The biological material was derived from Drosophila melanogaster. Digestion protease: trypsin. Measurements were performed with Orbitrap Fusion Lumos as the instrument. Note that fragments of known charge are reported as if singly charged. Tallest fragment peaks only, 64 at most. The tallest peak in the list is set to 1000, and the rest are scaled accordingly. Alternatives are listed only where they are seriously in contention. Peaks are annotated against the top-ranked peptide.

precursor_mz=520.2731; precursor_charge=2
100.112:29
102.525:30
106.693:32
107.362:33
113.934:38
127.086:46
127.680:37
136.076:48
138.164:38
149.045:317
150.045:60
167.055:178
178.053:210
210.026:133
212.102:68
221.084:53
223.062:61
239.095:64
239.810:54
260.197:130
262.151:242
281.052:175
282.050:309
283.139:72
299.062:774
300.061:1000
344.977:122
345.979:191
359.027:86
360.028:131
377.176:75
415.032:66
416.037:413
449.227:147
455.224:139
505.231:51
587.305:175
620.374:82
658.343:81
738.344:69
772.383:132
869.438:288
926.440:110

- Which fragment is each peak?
  y2 +LK	260.197
y5 +PDD	587.305
y6 +A	658.343
y7 +N	772.383
y8 +P	869.438
y9-NH3(2+)	455.224

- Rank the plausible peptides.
  LGPNAPDDLK
Match probability: 0.99

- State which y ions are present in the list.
  y2, y5, y6, y7 and y8.

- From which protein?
  Polychaetoid, isoform O (pyd, A0A0B4K6Y7), residues 1278 to 1287.